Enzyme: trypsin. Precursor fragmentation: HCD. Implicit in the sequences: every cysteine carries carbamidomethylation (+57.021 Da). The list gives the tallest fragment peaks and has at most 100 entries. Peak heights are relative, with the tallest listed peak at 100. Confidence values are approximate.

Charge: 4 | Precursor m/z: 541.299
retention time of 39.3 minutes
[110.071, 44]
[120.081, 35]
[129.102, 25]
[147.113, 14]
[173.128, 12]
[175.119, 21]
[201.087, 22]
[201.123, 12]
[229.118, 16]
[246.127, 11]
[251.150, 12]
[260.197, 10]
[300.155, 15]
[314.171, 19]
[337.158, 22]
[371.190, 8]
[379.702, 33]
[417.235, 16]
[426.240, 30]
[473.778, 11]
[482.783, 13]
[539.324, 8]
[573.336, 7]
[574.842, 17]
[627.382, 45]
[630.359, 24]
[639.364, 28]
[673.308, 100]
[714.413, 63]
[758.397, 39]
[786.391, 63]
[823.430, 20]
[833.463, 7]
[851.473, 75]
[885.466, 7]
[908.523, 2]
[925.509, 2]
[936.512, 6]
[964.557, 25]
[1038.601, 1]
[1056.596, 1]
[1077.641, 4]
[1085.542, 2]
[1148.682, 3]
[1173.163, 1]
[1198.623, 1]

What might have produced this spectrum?
CIRENIVEAIIHSPELIR - 0.99

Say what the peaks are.
110.071 is Imm-H | 175.119 is y1 | 201.087 is EA internal | 201.123 is VE-CO internal | 229.118 is VE internal | 246.127 is a2 | 251.150 is IH internal | 300.155 is VEA internal | 314.171 is EAI internal | 337.158 is b5++ | 417.235 is y7-H2O++ | 426.240 is y7++ | 473.778 is y8-H2O++ | 482.783 is y8++ | 539.324 is y9++ | 574.842 is y10++ | 627.382 is y5 | 630.359 is y16+++ | 639.364 is y11++ | 673.308 is b5 | 714.413 is y6 | 758.397 is a6 | 786.391 is b6 | 833.463 is y7-H2O | 851.473 is y7 | 885.466 is b7 | 936.512 is y16-NH3++ | 964.557 is y8 | 1077.641 is y9 | 1085.542 is b9 | 1148.682 is y10 | 1198.623 is b10

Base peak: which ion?
At m/z 673.308: b5, corresponding to the first 5 residues (CIREN), charge 1+.

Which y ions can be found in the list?
y1, y5, y6, y7, y8, y9, y10, y11 and y16.

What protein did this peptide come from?
Importin-7 (IPO7, O95373), residues 90 to 107.